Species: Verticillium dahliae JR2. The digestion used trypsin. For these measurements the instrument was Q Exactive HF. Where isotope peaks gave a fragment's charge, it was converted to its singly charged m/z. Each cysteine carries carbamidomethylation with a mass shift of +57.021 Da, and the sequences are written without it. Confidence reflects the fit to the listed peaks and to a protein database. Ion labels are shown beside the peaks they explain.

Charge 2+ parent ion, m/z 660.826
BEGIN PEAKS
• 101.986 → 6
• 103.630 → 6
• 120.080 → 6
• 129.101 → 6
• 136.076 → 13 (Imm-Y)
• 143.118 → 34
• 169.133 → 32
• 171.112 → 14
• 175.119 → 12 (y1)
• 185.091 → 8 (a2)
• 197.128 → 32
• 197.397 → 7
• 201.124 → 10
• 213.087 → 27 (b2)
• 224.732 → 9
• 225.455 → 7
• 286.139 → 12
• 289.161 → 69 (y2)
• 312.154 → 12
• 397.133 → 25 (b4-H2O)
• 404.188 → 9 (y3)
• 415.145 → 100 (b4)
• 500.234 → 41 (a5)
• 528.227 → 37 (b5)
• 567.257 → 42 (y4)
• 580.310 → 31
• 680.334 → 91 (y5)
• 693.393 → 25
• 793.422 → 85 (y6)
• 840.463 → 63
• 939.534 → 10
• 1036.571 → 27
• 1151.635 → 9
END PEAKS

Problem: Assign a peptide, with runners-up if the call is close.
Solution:
  (-17.03)-QTSDIILYDNR [99%]

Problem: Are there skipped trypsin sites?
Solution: Count: 0.